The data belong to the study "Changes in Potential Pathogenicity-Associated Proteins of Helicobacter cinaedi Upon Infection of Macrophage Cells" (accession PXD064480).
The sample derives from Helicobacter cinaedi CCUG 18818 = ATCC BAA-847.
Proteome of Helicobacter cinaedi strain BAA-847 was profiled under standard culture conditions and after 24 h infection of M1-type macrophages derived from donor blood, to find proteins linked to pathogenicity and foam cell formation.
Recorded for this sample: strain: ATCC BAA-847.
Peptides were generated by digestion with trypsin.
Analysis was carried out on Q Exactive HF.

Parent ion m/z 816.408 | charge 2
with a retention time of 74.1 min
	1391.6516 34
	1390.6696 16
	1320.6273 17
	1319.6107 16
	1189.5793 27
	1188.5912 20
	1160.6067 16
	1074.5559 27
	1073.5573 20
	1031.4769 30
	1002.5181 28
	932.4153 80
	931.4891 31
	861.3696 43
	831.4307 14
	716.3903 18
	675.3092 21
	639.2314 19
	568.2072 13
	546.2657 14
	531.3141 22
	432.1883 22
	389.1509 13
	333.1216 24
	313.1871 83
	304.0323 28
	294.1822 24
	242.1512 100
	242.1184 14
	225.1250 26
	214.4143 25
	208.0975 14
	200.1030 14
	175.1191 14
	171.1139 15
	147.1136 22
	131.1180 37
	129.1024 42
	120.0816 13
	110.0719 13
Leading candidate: IQAMDAATNNAGDLVK (0.99)
Chemical formula: C67H114N20O25S; Calculated monoisotopic mass: 1630.7985 Da; Explained intensity: 45%; Bonds covered: 9 of 15; Protein match: ATP synthase gamma chain (atpG, A0AAI8QGD5); Position in protein: 253-268; Measured neutral mass: 1630.801 Da
Explained peaks:
129.1024	y1-H2O
147.1136	y1
225.1250	b2-NH3
242.1512	b2
313.1871	b3
389.1509	AMDA internal
531.3141	y5
716.3903	y7
931.4891	y9
1002.5181	y10
1073.5573	y11
1074.5559	y11 13C
1188.5912	y12
1319.6107	y13
1390.6696	y14